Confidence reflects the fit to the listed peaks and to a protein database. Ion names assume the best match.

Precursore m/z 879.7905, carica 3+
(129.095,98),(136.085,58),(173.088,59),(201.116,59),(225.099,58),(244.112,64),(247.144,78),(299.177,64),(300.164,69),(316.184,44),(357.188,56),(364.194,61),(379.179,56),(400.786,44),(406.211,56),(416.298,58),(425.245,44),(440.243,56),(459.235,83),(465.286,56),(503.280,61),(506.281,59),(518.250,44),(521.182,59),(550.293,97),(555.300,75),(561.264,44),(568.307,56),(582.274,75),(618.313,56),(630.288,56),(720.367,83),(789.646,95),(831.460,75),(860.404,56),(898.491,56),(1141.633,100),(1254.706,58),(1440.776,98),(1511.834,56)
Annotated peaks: 416.30 -> y3, 1141.63 -> y11, 1254.71 -> y12, 1440.78 -> y14, 1511.83 -> y15
Top candidate: ADLFVALDSGHAGELAATGVPNDKIR, probability 60%

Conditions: The biological material was derived from Corynebacterium glutamicum ATCC 13032. Sample conditions: strain: ATCC 13032; genotype: wild type; material: cells; medium: glucose minimal medium; time: late exponential phase; treatment: regular iron; dose: 36 µM iron. enzyme=trypsin. Spectra from TripleTOF 6600.